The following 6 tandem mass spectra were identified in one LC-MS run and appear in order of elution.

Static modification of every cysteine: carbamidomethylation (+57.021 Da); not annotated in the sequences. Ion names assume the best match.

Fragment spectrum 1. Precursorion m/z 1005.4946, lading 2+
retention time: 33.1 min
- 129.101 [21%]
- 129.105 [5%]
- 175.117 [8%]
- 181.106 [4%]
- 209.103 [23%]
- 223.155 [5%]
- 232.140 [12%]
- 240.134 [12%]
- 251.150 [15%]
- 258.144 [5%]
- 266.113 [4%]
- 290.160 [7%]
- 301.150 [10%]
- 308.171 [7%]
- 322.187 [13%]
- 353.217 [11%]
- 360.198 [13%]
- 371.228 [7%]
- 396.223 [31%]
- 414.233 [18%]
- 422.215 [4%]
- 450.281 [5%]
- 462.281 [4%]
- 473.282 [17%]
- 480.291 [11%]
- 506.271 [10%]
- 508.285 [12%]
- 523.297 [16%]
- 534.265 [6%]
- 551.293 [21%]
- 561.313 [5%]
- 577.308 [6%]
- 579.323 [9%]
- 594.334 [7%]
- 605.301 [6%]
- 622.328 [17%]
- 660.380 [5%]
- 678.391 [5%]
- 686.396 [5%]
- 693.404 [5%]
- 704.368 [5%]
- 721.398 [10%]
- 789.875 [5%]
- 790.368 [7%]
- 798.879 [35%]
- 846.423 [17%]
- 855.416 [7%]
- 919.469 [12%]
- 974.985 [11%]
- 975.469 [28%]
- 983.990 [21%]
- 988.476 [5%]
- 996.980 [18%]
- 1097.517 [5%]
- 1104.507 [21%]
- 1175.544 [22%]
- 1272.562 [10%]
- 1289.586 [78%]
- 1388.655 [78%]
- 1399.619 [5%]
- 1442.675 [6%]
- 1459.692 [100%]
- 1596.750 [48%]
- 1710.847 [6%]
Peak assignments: y1 = 175.117, int. HA-CO = 181.106, int. HA = 209.103, int. LH-CO = 223.155, y2 = 232.140, int. LH = 251.150, b2 = 301.150, int. HAV = 308.171, int. LHA = 322.187, y3 = 360.198, b3-H2O = 396.223, b3 = 414.233, int. HAVN = 422.215, int. KLHA = 450.281, y4 = 473.282, a4 = 523.297, b4-NH3 = 534.265, b4 = 551.293, a5 = 594.334, b5-NH3 = 605.301, b5 = 622.328, y6 = 686.396, a6 = 693.404, b6-NH3 = 704.368, b6 = 721.398, y14-H2O^2+ = 789.875, y14-NH3^2+ = 790.368, y14^2+ = 798.879, y7 = 846.423, y15^2+ = 855.416, y16^2+ = 919.469, y8 = 975.469, p-NH3^2+ = 996.980, y9 = 1104.507, y10 = 1175.544, y11-NH3 = 1272.562, y11 = 1289.586, y12 = 1388.655, y13-NH3 = 1442.675, y13 = 1459.692, y14 = 1596.750
Candidate: [+43.0058]-EKLHAVNAEECNVLQGR [99%]
Modified residues: carbamylation on the N-terminus; Molecular formula: C82H136N28O29S; Source protein: Enoyl-CoA delta isomerase 2 (ECI2, O75521); Protein positions: 358-374; Order not shown by the fragments: N12-V13

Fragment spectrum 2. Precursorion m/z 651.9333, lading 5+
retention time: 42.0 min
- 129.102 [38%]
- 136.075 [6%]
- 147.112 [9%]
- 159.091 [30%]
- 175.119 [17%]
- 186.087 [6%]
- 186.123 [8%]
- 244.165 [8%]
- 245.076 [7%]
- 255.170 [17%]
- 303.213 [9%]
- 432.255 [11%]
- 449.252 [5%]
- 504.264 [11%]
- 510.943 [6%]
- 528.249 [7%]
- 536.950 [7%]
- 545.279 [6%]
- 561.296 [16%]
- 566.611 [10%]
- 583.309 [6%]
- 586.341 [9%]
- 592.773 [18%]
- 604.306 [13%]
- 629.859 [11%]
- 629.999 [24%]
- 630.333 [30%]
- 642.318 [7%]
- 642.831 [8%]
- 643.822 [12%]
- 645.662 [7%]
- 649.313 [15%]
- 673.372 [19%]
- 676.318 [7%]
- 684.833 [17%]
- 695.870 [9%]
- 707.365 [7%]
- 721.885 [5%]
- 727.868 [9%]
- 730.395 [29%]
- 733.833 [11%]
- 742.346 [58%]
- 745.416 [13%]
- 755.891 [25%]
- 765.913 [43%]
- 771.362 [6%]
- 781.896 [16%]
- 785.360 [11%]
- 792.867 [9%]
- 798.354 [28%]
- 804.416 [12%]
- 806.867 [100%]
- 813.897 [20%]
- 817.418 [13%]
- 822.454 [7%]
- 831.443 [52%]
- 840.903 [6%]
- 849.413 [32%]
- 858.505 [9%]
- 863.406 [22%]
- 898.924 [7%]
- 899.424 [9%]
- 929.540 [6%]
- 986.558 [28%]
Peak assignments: y1 = 175.119, int. AN = 186.087, int. GK = 186.123, int. DE = 245.076, y2 = 303.213, y3 = 432.255, y13^3+ = 449.252, y15^3+ = 510.943, b8^2+ = 528.249, y4 = 561.296, y11^2+ = 586.341, b9^2+ = 592.773, y12^2+ = 629.859, y18^3+ = 629.999, y18^3+ iso1 = 630.333, b10^2+ = 649.313, y13^2+ = 673.372, b11-NH3^2+ = 676.318, b11^2+ = 684.833, y14-NH3^2+ = 721.885, y14^2+ = 730.395, b12-NH3^2+ = 733.833, b12^2+ = 742.346, y6 = 745.416, y15^2+ = 765.913, b13-NH3^2+ = 798.354, b13^2+ = 806.867, y16^2+ = 822.454, y7 = 858.505, b14^2+ = 863.406, b15^2+ = 898.924, b15^2+ iso1 = 899.424, y8 = 929.540, y9 = 986.558
Candidate: [+43.0058]-RQAQQERDELADEIANSSGKGALALEEKR [99%]
Modified residues: carbamylation on the N-terminus; Molecular formula: C132H223N45O51; Source protein: Myosin-9 (MYH9, P35579); Protein positions: 1697-1725; Order not shown by the fragments: R1-D8, G19-K20, A24-L25

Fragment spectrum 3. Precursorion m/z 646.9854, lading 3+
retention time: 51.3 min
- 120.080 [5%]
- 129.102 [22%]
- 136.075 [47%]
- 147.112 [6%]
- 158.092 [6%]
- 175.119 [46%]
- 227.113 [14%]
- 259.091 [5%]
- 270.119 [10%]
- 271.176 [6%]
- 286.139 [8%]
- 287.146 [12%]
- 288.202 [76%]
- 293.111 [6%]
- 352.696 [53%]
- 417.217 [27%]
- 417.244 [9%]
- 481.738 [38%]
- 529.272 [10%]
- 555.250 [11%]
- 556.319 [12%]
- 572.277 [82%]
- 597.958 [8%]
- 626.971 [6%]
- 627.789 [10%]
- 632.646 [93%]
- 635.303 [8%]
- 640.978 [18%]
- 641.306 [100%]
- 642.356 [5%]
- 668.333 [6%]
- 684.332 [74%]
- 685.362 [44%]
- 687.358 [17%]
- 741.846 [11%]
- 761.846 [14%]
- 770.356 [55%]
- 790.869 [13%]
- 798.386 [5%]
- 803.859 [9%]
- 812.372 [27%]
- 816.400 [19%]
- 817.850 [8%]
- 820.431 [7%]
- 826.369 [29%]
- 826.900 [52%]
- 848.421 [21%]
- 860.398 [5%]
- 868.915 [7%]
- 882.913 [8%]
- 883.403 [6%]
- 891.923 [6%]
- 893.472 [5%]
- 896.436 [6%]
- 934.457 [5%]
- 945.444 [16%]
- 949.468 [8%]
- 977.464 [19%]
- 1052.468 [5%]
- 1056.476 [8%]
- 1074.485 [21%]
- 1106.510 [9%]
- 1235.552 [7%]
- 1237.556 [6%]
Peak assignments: imm Y = 136.075, y1-NH3 = 158.092, y1 = 175.119, int. EE = 259.091, b2-NH3 = 270.119, y2-NH3 = 271.176, int. LGD = 286.139, b2 = 287.146, y2 = 288.202, int. YE = 293.111, y5^2+ = 352.696, y6^2+ = 417.217, y3 = 417.244, y7^2+ = 481.738, b5-NH3 = 555.250, y4-NH3 = 556.319, b5 = 572.277, y9^2+ = 627.789, p-H2O^3+ = 640.978, p-NH3^3+ = 641.306, b6-NH3 = 668.333, y10^2+ = 684.332, b6 = 685.362, y5-NH3 = 687.358, y11^2+ = 741.846, b12^2+ = 761.846, y12^2+ = 770.356, y6-NH3 = 816.400, b13-NH3^2+ = 817.850, a7 = 820.431, b13^2+ = 826.369, y13^2+ = 826.900, b7 = 848.421, b14^2+ = 882.913, y14-NH3^2+ = 896.436, y7-NH3 = 945.444, a8 = 949.468, b8 = 977.464, y8-NH3 = 1074.485, b9 = 1106.510, b10 = 1235.552, y9-NH3 = 1237.556
Candidate: [+43.0058]-SRLGDLYEEEMRELR [99%]
Modified residues: carbamylation on the N-terminus; Molecular formula: C80H131N25O29S; Source protein: Vimentin (VIM, P08670); Protein positions: 144-158; Order not shown by the fragments: S1-R2, M11-R12

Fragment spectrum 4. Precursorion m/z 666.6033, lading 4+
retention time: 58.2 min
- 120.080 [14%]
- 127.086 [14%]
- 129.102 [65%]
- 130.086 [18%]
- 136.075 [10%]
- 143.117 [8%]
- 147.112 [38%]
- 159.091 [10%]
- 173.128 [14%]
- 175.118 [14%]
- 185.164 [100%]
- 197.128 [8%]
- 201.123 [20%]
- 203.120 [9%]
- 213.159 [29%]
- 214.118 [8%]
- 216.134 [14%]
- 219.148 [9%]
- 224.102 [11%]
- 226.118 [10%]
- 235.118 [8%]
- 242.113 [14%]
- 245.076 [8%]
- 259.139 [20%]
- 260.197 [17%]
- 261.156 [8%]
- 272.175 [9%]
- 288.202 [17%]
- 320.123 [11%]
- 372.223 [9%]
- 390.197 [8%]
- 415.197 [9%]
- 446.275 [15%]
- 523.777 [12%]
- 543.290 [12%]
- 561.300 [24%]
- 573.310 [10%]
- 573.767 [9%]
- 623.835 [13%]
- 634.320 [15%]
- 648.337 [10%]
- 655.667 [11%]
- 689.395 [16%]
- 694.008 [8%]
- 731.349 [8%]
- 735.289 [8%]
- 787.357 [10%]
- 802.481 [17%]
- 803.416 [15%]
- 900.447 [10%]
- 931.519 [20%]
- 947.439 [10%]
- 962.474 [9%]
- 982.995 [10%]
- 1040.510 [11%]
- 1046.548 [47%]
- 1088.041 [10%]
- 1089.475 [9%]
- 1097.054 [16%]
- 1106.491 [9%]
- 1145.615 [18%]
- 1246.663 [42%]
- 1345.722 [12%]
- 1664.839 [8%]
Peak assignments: imm F = 120.080, a1 = 129.102, y1-NH3 = 130.086, y1 = 147.112, imm W = 159.091, int. VT-CO = 173.128, int. VT = 201.123, int. SK = 216.134, int. DE = 245.076, y2 = 260.197, int. DGF = 320.123, int. DWI = 415.197, y3 = 446.275, y8^2+ = 523.777, y4-H2O = 543.290, y4 = 561.300, y9^2+ = 573.310, y10^2+ = 623.835, y17^3+ = 655.667, y5 = 689.395, y18^3+ = 694.008, y6 = 802.481, y21^3+ = 803.416, y7 = 931.519, y17^2+ = 982.995, y18^2+ = 1040.510, y8 = 1046.548, y19-H2O^2+ = 1088.041, y19^2+ = 1097.054, y9 = 1145.615, y10 = 1246.663, y11 = 1345.722, y14 = 1664.839
Candidate: [+43.0058]-IVSKIDGDKDGFVTVDELKDWIK [98%]
Modified residues: carbamylation on the N-terminus; Molecular formula: C120H191N29O39; Source protein: Calumenin (CALU, O43852); Protein positions: 76-98; Order not shown by the fragments: I1-V2, S3-K4, G7-K9, D10-F12

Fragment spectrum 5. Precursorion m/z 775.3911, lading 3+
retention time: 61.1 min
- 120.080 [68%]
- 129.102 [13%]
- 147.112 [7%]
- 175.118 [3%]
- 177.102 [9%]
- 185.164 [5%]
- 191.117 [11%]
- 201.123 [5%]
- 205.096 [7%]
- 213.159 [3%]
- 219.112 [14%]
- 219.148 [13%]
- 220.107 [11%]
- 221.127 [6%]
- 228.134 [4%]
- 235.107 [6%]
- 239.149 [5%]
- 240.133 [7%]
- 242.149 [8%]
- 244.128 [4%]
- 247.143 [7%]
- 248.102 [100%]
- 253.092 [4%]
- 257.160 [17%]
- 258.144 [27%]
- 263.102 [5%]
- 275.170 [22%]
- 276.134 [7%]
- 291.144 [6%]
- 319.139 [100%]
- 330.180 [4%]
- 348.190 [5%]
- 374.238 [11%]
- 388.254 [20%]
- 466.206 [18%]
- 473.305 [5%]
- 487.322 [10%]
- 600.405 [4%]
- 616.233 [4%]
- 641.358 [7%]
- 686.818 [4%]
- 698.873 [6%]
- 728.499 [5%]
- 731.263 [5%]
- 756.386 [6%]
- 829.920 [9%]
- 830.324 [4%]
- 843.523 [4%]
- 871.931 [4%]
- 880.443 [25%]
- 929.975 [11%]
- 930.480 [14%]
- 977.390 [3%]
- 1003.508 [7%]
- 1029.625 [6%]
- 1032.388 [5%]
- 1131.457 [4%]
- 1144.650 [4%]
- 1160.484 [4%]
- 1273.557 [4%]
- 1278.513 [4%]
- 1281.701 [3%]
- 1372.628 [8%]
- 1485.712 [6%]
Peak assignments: imm F = 120.080, y1-H2O = 129.102, y1 = 147.112, int. IV-CO = 185.164, int. FA-CO = 191.117, int. VT = 201.123, int. IV = 213.159, int. FA = 219.112, int. FV-CO = 219.148, a2 = 220.107, int. FD-CO = 235.107, int. IQ = 242.149, int. DK = 244.128, int. FV = 247.143, b2 = 248.102, int. DH = 253.092, y2-H2O = 257.160, y2-NH3 = 258.144, int. FD = 263.102, y2 = 275.170, a3 = 291.144, b3 = 319.139, int. FVT-H2O = 330.180, int. FVT = 348.190, y3 = 388.254, b4 = 466.206, y4 = 487.322, y5 = 600.405, y11^2+ = 641.358, y12^2+ = 698.873, y6 = 728.499, y13^2+ = 756.386, y14^2+ = 829.920, y7 = 843.523, y15-NH3^2+ = 871.931, y15^2+ = 880.443, y16^2+ = 929.975, y16^2+ iso1 = 930.480, y17^2+ = 1003.508, y9 = 1029.625, y10 = 1144.650, y11 = 1281.701
Candidate: [+43.0058]-GFAFVTFDDHDSVDKIVIQK [99%]
Modified residues: carbamylation on the N-terminus; Molecular formula: C106H158N26O33; Order not shown by the fragments: G1-F2, S12-V13

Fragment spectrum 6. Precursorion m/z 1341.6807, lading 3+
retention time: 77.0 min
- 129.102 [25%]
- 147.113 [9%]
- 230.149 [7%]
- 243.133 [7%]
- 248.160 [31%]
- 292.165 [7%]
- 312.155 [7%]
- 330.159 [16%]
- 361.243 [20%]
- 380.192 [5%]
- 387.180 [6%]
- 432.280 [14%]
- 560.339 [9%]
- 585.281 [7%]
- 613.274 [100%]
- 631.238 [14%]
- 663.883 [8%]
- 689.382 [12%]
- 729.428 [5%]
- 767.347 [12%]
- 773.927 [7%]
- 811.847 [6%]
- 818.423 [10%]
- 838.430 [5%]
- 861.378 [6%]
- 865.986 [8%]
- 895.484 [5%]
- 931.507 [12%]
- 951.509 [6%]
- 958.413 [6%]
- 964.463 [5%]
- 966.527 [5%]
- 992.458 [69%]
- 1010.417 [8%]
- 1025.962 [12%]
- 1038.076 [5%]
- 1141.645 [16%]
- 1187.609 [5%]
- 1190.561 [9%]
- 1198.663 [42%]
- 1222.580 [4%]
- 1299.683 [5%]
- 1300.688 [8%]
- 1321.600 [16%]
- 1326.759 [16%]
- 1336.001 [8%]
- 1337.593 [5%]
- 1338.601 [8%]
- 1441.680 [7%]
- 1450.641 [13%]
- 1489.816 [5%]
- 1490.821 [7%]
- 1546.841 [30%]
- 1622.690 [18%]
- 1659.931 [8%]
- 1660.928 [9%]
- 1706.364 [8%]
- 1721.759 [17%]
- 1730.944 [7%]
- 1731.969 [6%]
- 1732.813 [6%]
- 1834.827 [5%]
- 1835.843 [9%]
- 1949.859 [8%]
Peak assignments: y1-H2O = 129.102, y1 = 147.113, y2-H2O = 230.149, int. LE = 243.133, y2 = 248.160, int. YK = 292.165, b2 = 330.159, y3 = 361.243, int. PGPQ = 380.192, b3 = 387.180, y4 = 432.280, y5 = 560.339, a5 = 585.281, b5 = 613.274, int. PTMEGD = 631.238, y12^2+ = 663.883, y6 = 689.382, b7 = 767.347, y14^2+ = 773.927, b15^2+ = 811.847, y7 = 818.423, b16^2+ = 861.378, y16^2+ = 865.986, y8 = 931.507, a9 = 964.463, b9 = 992.458, b19^2+ = 1025.962, y10 = 1141.645, b11 = 1190.561, y11 = 1198.663, b12 = 1321.600, y12 = 1326.759, p-NH3^3+ = 1336.001, b27^2+ = 1441.680, b13 = 1450.641, y13 = 1489.816, y13 iso1 = 1490.821, y14 = 1546.841, b15 = 1622.690, y15 = 1659.931, y15 iso1 = 1660.928, b16 = 1721.759, b17 = 1834.827, b17 iso1 = 1835.843, b18 = 1949.859
Candidate: [+42.0106]-MRGPEPGPQPTMEGDVLDTLEALGYKGPLLEEQALTK [99%]
Modified residues: acetylation on the N-terminus; Molecular formula: C176H284N44O59S2; Source protein: Protein FAM98B (FAM98B, Q52LJ0); Protein positions: 1-37; Order not shown by the fragments: M1-R2, P4-E5, P6-G7, P8-Q9, P10-T11, G14-D15, L20-E21, P28-L29

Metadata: The specimen is from Homo sapiens. The sample: clinical group: histologically normal; time: fetal; material: testis; extract: basic reversed-phase peptide fractionation; method: basic reversed-phase fractionation, LTQ Orbitrap Elite; fraction: 27. Digestion enzyme: trypsin. MS2 fragmentation method: HCD.